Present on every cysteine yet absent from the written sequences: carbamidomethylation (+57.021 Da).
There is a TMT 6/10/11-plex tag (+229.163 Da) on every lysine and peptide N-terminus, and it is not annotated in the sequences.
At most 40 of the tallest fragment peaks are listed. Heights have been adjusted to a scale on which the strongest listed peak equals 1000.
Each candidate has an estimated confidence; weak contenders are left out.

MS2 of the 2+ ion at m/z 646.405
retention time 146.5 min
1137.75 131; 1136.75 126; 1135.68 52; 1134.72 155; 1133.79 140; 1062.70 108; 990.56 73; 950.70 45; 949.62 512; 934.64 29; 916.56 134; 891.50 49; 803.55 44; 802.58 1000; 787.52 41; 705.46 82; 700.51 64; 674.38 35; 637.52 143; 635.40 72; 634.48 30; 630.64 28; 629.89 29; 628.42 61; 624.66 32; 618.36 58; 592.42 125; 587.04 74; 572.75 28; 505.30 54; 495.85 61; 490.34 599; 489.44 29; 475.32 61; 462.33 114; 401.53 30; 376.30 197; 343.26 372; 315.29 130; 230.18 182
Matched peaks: 376.30 -> y1+ +K | 505.30 -> y2+ +E | 592.42 -> y3+ +S | 705.46 -> y4+ +L | 802.58 -> y5+ +P | 949.62 -> y6+ +F | 475.32 -> y6++ | 343.26 -> b1+ +L | 490.34 -> b2+ +F | 700.51 -> b4+ +PL | 787.52 -> b5+ +S | 916.56 -> b6+ +E | 315.29 -> a1+ | 462.33 -> a2+ | 637.52 -> p-H2O++ | 803.55 -> y5+ isotope | 950.70 -> y6+ isotope
Peptide: LFPLSEK
ID confidence: 99%
Chemical formula: C56[13C]8H104N10[15N]2O15
Calculated monoisotopic mass: 1290.7953 Da
Share of listed intensity explained: 70%
Cleavages seen: 6 of 6
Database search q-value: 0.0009
Residues the ladder does not order: none

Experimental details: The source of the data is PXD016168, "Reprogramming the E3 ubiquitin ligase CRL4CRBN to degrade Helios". The sample comes from Homo sapiens. Recorded for this sample: run type: fraction series; strain: Jurkat; material: cells; health: T-cell acute lymphoblastic leukemia cell line; time: 4 hours; tmt channels: vehicle (DMSO) x3, ALV1 1 µM, ALV2 1 µM; fraction: 13. Protein cleavage by trypsin. Instrument = Orbitrap Fusion Lumos; fragmentation = CID. Fragment masses are of low resolution, good to about 0.5 m/z.